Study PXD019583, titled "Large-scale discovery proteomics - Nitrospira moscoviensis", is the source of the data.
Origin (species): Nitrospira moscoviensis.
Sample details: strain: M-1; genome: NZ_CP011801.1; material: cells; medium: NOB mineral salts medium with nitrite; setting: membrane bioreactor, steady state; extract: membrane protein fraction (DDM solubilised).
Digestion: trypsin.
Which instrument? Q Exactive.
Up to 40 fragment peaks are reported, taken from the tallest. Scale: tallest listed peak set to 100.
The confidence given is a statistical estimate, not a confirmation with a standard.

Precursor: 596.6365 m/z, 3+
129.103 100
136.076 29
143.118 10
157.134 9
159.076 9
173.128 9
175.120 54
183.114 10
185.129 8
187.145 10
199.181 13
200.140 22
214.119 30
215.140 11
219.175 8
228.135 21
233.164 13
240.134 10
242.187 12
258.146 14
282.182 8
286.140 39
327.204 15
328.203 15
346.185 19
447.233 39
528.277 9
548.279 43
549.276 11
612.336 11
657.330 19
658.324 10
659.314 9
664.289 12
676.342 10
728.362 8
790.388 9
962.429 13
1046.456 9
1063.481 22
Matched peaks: 175.120: y1 +R, 346.185: y3 +GN, 447.233: y4 +T, 548.279: y5 +T, 676.342: y6 +Q, 790.388: y7 +N, 962.429: y9 +GD, 1063.481: y10 +T, 286.140: b3 +DGI, 612.336: b6 +VNL, 658.324: y6-H2O, 659.314: y6-NH3, 1046.456: y10-NH3, 258.146: a3, 159.076: TG internal, 187.145: IT-CO internal, 200.140: NL-CO internal, 214.119: VN internal, 215.140: IT internal, 228.135: NL internal, 327.204: IVN internal
Call: DGIVNLITGDNQTTGNR - almost certain
Modified residues: none | Cleavages seen: 10 of 16 | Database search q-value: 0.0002 | Protein match: OmpA-like domain-containing protein (NITMOv2_0169, A0A0K2G6X2) | Measured neutral mass: 1786.888 Da | Order taken from the database: D1-I3, V4-L6, G9-D10, G15-N16